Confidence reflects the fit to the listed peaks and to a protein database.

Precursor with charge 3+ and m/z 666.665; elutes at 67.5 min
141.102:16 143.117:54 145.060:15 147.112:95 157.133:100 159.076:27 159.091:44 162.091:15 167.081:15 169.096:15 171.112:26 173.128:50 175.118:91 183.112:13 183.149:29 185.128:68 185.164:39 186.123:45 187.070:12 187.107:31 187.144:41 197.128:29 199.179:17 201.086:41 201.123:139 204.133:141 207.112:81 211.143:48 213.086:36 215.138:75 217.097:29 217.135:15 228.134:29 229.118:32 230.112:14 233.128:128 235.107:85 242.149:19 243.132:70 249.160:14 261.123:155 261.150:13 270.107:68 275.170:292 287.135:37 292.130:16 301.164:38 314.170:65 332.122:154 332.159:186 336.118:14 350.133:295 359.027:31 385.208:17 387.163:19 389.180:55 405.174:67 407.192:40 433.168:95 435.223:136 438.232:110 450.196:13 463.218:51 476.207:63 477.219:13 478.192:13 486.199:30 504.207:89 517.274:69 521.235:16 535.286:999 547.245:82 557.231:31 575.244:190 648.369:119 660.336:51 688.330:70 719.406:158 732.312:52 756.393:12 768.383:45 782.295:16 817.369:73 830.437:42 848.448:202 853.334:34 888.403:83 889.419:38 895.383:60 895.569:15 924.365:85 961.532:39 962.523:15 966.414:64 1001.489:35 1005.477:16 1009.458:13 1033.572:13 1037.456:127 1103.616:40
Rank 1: FSDIPN[+0.9840]GYAAIEAIPYAGK
Confidence: very likely
Other possibilities: none
Mods: deamidation on N6
Bonds covered: 15 of 18
Stretches of unproven order: F1-S2, P5-G7
Peak annotations:
- 147.112: y1
- 157.133: internal-AI-CO
- 183.149: internal-IP-CO
- 185.128: internal-AI
- 186.123: y2-H2O
- 187.107: y2-NH3
- 201.086: internal-EA
- 201.123: internal-DI-CO
- 204.133: y2
- 207.112: a2
- 211.143: internal-IP
- 213.086: internal-PN[+0.9840]
- 215.138: internal-IE-CO
- 217.097: b2-H2O
- 229.118: internal-DI
- 233.128: internal-PY-CO
- 235.107: b2
- 243.132: internal-IE
- 261.123: internal-PY
- 270.107: internal-PN[+0.9840]G
- 275.170: y3
- 292.130: internal-GYA
- 314.170: internal-AIE
- 332.122: b3-H2O
- 332.159: internal-PYA
- 336.118: internal-N[+0.9840]GY
- 350.133: b3
- 385.208: internal-AAIE
- 389.180: internal-PYAG
- 433.168: internal-PN[+0.9840]GY
- 435.223: a4
- 438.232: y4
- 463.218: b4
- 504.207: internal-PN[+0.9840]GYA
- 535.286: y5
- 575.244: internal-PN[+0.9840]GYAA
- 648.369: y6
- 719.406: y7
- 732.312: b7
- 768.383: y15^2
- 830.437: y8-H2O
- 848.448: y8
- 895.383: b8
- 961.532: y9
- 966.414: b9
- 1009.458: a10
- 1037.456: b10

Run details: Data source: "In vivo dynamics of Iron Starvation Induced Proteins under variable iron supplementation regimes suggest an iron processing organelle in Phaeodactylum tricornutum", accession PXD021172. The analysed material came from Phaeodactylum tricornutum. Experimental condition: material: cells. The enzyme used for digestion was trypsin. Instrument of acquisition: Q Exactive Plus.